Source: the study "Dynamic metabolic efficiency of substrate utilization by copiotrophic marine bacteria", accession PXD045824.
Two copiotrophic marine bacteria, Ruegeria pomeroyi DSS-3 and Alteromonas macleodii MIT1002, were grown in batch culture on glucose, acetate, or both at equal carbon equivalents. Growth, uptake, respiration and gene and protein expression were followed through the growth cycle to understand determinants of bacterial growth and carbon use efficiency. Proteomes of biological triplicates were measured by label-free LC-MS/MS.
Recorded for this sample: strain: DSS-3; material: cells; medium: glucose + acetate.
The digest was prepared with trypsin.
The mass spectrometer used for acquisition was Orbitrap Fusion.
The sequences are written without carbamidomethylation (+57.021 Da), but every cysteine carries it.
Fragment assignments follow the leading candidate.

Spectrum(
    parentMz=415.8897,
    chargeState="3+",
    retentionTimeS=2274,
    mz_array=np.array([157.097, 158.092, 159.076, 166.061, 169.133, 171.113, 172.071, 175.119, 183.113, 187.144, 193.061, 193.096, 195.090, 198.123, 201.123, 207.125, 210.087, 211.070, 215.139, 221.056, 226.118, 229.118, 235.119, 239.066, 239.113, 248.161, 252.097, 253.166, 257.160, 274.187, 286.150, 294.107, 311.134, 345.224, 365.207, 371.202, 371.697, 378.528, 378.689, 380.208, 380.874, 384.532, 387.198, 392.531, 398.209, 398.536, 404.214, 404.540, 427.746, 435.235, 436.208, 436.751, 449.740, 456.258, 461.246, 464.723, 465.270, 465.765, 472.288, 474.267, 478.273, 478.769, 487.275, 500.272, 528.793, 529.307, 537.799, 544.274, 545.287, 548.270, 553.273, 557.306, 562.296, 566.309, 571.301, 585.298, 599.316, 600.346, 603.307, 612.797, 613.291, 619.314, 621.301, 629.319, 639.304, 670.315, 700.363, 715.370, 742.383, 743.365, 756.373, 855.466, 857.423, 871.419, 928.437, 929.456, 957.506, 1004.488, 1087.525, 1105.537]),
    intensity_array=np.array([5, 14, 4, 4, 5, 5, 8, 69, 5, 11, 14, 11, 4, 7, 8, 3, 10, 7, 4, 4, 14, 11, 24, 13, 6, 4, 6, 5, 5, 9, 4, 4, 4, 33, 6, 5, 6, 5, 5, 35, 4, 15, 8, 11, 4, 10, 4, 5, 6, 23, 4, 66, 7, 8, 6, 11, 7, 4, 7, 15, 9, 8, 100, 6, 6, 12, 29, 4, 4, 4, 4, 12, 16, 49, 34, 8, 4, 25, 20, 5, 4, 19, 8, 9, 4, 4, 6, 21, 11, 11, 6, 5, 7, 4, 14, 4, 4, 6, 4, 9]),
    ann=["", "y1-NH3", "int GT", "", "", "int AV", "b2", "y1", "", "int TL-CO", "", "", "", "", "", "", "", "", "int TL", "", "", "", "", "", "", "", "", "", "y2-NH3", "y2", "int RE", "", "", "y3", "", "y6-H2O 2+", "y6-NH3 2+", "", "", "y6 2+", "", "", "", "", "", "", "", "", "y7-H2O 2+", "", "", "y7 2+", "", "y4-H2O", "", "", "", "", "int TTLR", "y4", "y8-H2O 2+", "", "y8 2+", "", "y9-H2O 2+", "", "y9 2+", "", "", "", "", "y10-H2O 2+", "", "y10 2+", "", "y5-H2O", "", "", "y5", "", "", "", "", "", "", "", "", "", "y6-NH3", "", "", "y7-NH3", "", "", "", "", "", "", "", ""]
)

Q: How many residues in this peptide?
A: 11 residues.

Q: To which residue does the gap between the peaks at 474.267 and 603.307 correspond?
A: The match is glutamate (E): gap 129.040, residue mass 129.043.

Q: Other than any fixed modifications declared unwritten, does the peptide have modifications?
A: No, nothing to report.

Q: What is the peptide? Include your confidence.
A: NGTTLREEAVR
Certainty: 99%
Likely co-fragmented peptide: VPQPHTFTHGTSAQR, charge 4, m/z 416.71; its peaks: 461.246 is y4 | 562.296 is y5 | 619.314 is y6 | 756.373 is y7 | 857.423 is y8 | 1004.488 is y9 | 1105.537 is y10